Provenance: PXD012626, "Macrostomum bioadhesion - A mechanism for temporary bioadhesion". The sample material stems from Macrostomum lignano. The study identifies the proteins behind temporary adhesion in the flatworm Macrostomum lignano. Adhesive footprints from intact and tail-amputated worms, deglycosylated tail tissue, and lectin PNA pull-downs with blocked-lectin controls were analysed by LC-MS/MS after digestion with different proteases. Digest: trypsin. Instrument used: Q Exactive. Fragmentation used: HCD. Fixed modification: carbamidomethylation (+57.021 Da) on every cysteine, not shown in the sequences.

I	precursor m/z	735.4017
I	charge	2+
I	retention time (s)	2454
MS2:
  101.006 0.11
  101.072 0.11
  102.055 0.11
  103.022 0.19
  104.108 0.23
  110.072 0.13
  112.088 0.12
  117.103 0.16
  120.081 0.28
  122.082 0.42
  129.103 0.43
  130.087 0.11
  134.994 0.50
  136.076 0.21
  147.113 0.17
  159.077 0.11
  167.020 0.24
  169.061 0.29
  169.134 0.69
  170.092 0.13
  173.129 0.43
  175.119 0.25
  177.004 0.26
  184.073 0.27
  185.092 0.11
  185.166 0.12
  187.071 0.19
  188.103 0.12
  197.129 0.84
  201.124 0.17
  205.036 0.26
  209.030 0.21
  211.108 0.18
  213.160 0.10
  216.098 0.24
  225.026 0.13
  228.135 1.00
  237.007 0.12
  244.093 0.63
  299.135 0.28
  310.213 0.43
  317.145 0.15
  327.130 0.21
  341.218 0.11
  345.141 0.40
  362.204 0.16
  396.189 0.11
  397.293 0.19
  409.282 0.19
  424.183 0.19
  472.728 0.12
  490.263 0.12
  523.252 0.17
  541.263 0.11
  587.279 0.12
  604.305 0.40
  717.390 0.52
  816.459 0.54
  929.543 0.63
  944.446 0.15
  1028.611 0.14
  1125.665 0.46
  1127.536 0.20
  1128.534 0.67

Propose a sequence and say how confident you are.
{"(+42.01)-SGGTPVIVLNQNTK": "very strong"}

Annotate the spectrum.
101.072	Q immonium
102.055	a1+
129.103	y1-H2O+
130.087	y1-NH3+
147.113	y1+
159.077	a2+
169.061	b2-H2O+
187.071	b2+
216.098	a3+
244.093	b3+
310.213	internal PVI
317.145	a4+
327.130	b4-H2O+
345.141	b4+
362.204	y3+
409.282	internal PVIV
424.183	b5-H2O+
490.263	y4+
523.252	b6-H2O+
541.263	b6+
587.279	y5-NH3+
604.305	y5+
717.390	y6+
816.459	y7+
929.543	y8+
1028.611	y9+
1125.665	y10+